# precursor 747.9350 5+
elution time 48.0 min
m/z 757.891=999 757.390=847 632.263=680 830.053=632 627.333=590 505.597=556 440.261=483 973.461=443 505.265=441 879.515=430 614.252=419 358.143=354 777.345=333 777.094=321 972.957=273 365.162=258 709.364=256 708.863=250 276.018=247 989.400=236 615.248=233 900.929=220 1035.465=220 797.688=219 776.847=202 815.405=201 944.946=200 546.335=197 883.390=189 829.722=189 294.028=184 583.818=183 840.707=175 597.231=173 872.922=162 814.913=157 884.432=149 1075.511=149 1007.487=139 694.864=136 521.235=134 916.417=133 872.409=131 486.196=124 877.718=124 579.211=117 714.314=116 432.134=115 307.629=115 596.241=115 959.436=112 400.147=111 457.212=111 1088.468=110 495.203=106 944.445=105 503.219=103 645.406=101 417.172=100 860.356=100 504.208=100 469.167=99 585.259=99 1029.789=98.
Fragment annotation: 358.143 is internal PME; 400.147 is b5-17; 417.172 is b5; 440.261 is y8^2+; 457.212 is internal PMEV; 486.196 is b6-18; 504.208 is b6; 505.265 is y14^3+; 505.597 is y14^3+ isotope; 546.335 is y5; 583.818 is y11^2+; 614.252 is b7-18; 627.333 is y12^2+; 632.263 is b7; 645.406 is y6; 708.863 is y13^2+; 709.364 is y13^2+ isotope; 757.390 is y14^2+; 757.891 is y14^2+ isotope; 840.707 is y24^3+; 860.356 is b9; 879.515 is y8; 883.390 is y25^3+; 900.929 is y17^2+; 916.417 is y26^3+; 944.445 is y18^2+; 944.946 is y18^2+ isotope; 959.436 is y27^3+; 972.957 is y19^2+; 973.461 is y19^2+ isotope; 989.400 is b10; 1035.465 is y29^3+; 1088.468 is b11
Putative peptide: QGSGSSQPMEVQEGYGFGSGDDPYSSAEPHVSGVKR, carrying a sodium ion in place of a proton (+21.982 Da) at an undetermined site
Conf.: fairly confident
Source protein: Transcription intermediary factor 1-beta (TRIM28, Q13263)
Location: 435-470
Organism: Homo sapiens

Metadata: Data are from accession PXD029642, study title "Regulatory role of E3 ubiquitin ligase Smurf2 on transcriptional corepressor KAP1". Source organism: Homo sapiens. Sample details: strain: HEK293T; material: cells; genotype: FLAG-KAP1 overexpression. Protein digestion was performed with trypsin. Note that the data were acquired on Q Exactive with HCD fragmentation.